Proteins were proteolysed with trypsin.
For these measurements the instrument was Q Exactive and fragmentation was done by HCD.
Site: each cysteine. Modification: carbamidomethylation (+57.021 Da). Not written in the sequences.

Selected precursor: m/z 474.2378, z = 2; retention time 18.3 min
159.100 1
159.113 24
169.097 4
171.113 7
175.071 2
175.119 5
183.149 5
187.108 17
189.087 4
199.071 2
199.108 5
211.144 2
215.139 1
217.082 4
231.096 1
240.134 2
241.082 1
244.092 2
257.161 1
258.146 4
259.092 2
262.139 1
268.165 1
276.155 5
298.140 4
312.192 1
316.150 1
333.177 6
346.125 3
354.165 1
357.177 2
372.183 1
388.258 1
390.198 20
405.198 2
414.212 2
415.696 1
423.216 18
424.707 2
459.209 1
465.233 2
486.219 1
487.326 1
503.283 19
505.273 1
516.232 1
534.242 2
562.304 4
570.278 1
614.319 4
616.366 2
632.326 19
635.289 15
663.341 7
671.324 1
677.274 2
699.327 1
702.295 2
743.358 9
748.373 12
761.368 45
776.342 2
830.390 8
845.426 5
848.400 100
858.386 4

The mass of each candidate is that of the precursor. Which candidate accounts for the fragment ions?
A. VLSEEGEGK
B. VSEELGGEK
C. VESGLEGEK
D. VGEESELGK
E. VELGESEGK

B (VSEELGGEK). The b and y ion matches total 4 for A, 10 for B, 6 for C, 2 for D and 3 for E.

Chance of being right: 0.99
Labelled peaks: a2 = 159.113, b2-H2O = 169.097, internal-LG = 171.113, b2 = 187.108, internal-SE-CO = 189.087, internal-SE-H2O = 199.071, internal-SE = 217.082, internal-EE-CO = 231.096, internal-EE-H2O = 241.082, internal-GGE = 244.092, y2-H2O = 258.146, internal-EE = 259.092, y2 = 276.155, b3-H2O = 298.140, b3 = 316.150, y3 = 333.177, internal-SEE = 346.125, internal-ELGG = 357.177, y4-H2O = 372.183, y4 = 390.198, y8-H2O²⁺ = 415.696, y8²⁺ = 424.707, internal-SEEL = 459.209, prec-H2O²⁺ = 465.233, y5 = 503.283, y6-H2O = 614.319, y6 = 632.326, y7-H2O = 743.358, y7 = 761.368, y8-H2O = 830.390, y8 = 848.400
Likely interfering peptide: TPLTEEEK/2 at m/z 473.74, with b2 = 199.108, b3 = 312.192, y3 = 405.198, y4 = 534.242, y5 = 635.289, b6 = 671.324, y6 = 748.373, y7 = 845.426